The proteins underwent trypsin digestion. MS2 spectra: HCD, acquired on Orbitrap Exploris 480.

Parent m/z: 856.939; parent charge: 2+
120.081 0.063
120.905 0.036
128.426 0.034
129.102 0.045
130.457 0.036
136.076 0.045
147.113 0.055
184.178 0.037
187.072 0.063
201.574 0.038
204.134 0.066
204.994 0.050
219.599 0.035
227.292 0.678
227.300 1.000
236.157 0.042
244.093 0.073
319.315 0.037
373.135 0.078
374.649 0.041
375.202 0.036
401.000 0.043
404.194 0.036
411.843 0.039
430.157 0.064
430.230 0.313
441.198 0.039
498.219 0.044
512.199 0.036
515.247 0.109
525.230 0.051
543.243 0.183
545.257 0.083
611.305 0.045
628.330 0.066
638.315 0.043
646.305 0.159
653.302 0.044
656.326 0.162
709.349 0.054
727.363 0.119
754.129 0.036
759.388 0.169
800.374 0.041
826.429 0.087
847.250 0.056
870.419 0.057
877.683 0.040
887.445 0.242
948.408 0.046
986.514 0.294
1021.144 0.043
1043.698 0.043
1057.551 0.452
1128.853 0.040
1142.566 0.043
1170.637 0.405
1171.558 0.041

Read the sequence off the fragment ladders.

Precursor (2+) at m/z 856.939: neutral mass 1711.863 Da.

y series, reading in from the C-terminus, initial value water plus a proton (19.018):
y1 147.113: +128.095 = K
y2 204.134: +57.021 = G
y4 430.230: +226.096 = a gap consistent with E + P
y5 545.257: +115.027 = D
y6 646.305: +101.048 = T
y7 759.388: +113.083 = L/I
y8 887.445: +128.057 = Q
y9 986.514: +99.069 = V
y10 1057.551: +71.037 = A
y11 1170.637: +113.086 = L/I
Subtract the last y ion from the whole peptide (MH+): 542.23 = a gap that this step does not resolve

Starting from a proton (1.007), the b series reads from the N-terminus:
b? 187.072: +186.065 = a gap consistent with W, or A + D, or E + G
b? 244.093: +57.021 = G
b? 373.135: +129.042 = E
b? 430.157: +57.022 = G
b? 543.243: +113.086 = L/I
b? 656.326: +113.083 = L/I
b? 727.363: +71.037 = A
b? 826.429: +99.066 = V

Sequence with mass gaps: [gap 186.065]GEGLLAVQLTD[gap 226.096]GK. Read L as L or I.

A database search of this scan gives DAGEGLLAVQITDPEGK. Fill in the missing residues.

DA weighs 186.064, for the gap of 186.065.
PE weighs 226.095, for the gap of 226.096.
Its calculated mass is 1711.863 Da, and the precursor gives 1711.863.

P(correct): 99%
Explained peaks: {"y1": 147.113, "y2": 204.134, "y4": 430.230, "y5": 545.257, "y6": 646.305, "y7": 759.388, "y8": 887.445, "y9": 986.514, "y10": 1057.551, "y11": 1170.637, "b2": 187.072, "b3": 244.093, "b4": 373.135, "b5": 430.157, "b6": 543.243, "b7": 656.326, "b8": 727.363, "b9": 826.429, "y1-H2O": 129.102, "y8-NH3": 870.419, "b6-H2O": 525.230, "b7-H2O": 638.315, "b8-H2O": 709.349, "a6": 515.247, "a7": 628.330}